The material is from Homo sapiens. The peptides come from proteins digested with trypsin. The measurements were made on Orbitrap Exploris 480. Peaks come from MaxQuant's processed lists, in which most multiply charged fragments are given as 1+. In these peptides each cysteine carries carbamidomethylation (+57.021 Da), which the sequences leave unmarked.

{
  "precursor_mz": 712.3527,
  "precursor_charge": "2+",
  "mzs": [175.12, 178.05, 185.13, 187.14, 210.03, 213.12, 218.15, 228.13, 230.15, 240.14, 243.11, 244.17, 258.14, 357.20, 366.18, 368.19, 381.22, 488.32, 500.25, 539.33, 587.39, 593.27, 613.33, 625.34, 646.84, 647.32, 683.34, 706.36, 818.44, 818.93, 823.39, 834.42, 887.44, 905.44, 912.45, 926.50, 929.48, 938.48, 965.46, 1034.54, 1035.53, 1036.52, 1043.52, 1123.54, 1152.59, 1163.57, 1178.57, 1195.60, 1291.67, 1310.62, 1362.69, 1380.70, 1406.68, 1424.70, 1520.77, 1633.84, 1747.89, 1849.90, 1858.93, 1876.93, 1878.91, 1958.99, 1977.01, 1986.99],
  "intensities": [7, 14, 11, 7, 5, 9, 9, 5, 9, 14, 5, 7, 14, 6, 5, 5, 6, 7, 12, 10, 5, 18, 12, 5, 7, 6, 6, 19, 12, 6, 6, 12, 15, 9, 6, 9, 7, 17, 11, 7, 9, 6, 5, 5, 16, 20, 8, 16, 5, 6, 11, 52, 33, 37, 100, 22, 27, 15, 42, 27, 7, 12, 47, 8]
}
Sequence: LDHK(+43.01)FDLMYAK, probability 40%
Labelled peaks:
218.15,y_2
366.18,b_3
381.22,y_3
625.34,y_5
887.44,y_7
912.45,b_7
1178.57,y_9-NH3
1195.60,y_9
1310.62,y_10